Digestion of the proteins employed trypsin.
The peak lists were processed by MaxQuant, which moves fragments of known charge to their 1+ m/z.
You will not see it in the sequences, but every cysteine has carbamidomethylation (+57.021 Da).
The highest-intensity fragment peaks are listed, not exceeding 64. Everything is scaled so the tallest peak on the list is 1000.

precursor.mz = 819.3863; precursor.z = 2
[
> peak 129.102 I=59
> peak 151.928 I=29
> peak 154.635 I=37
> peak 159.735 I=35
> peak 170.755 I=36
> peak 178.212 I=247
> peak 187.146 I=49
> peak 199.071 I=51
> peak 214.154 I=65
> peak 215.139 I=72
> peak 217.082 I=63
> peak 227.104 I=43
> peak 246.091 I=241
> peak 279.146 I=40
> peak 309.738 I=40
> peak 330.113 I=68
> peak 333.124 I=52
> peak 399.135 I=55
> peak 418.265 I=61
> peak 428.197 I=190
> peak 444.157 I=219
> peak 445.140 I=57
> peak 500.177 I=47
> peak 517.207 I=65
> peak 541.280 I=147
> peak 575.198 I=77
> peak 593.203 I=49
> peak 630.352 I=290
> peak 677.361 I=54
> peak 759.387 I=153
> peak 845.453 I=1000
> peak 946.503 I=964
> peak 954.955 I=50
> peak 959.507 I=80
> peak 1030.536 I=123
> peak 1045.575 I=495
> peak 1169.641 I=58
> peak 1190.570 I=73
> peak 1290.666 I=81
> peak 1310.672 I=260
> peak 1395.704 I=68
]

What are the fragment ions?
y4+ 418.27, y6+ 677.36, y8+ 845.45, y9+ 946.50, y10+ 1045.58, y12+ 1290.67, b2+ 217.08, b5+ 593.20, y1-H2O+ 129.10, b2-H2O+ 199.07, b3-H2O+ 330.11, b4-H2O+ 444.16, b4-NH3+ 445.14, b5-H2O+ 575.20, MN internal 246.09, SMN internal 333.12, PAMQ internal 428.20, PAMQL internal 541.28

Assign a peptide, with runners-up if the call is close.
ESMNMVTPAMQLASK - very high, 99%

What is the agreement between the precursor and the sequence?
A theoretical m/z of 819.3884 puts the error at -2.6 ppm.

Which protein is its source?
MAU2 chromatid cohesion factor homolog (LOC118266352, A0A9R0EVQ3, Spodoptera frugiperda), residues 463 to 477; it is shared, with other genes numbering 2.

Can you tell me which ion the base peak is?
m/z 845.453, ion y8+, the last 8 residues (PAMQLASK), charge 1+.